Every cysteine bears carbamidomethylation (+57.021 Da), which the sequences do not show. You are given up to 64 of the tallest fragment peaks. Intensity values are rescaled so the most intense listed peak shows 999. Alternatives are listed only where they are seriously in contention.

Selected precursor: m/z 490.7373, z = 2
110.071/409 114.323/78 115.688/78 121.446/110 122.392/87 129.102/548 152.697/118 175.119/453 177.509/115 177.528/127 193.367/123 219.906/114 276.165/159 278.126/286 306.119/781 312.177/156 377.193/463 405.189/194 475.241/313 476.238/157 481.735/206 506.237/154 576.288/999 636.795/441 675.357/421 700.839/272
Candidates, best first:
- [Glu->pyro-Glu]-EGHVTYHR [fair]
Labelled peaks:
ion	m/z
y1+	175.12
y2+	312.18
y3+	475.24
y4+	576.29
y5+	675.36
b3+	306.12
b4+	405.19
b5+	506.24
a3+	278.13
a4+	377.19
precursor-H2O++	481.74
immonium H	110.07

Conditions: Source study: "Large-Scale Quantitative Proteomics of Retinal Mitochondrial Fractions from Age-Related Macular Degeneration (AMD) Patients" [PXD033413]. Species: Homo sapiens. Recorded for this sample: material: retinal pigment epithelium, organelle-enriched fraction; clinical group: no AMD (Minnesota Grading System stage 1). enzyme=trypsin. Measured on Orbitrap Fusion Lumos.